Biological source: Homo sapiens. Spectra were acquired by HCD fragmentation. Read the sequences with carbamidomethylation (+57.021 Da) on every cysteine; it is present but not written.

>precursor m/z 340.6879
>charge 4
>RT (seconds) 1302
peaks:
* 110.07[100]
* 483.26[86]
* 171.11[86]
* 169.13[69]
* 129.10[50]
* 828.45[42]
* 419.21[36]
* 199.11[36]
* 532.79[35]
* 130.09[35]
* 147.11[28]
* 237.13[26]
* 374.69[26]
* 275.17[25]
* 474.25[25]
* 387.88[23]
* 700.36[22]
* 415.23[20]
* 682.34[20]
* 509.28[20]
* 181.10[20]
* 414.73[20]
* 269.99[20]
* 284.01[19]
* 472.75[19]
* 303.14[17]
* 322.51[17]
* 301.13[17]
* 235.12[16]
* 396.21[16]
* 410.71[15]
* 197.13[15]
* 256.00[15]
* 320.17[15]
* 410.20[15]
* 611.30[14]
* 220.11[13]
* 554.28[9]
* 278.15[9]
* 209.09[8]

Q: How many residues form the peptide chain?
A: Number of residues: 12.

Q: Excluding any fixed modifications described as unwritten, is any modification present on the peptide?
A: None to report.

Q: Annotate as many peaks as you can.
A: 147.11 -> y1 +K | 275.17 -> y3 +GA | 509.28 -> y5 +PH | 828.45 -> y7 +YR | 414.73 -> y7^2+ | 483.26 -> y8^2+ +H | 322.51 -> y8^3+ | 532.79 -> y9^2+ +V | 387.88 -> y10^3+ +P | 199.11 -> b2 +PT | 129.10 -> y1-H2O | 130.09 -> y1-NH3 | 181.10 -> b2-H2O | 278.15 -> b3-H2O | 171.11 -> a2 | 169.13 -> int. PV-CO | 197.13 -> int. PV | 235.12 -> int. PH | 237.13 -> int. VH | 301.13 -> int. HY | 320.17 -> int. YR | 554.28 -> int. HYRP | 110.07 -> imm(H) | 415.23 -> y7^2+ 13C

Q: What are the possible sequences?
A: PTPVHYRPHGAK, probability 0.99

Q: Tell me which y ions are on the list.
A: y1, y3, y5, y7, y8, y9 and y10.

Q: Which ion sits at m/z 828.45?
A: Peak at m/z 828.45, assigned y7: the last 7 residues (YRPHGAK), charge 1+.

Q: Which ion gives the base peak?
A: Identity of m/z 110.07: imm(H) - the immonium ion of histidine.

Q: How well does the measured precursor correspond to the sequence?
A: Error in ppm: +1.3 (calculated m/z 340.6875).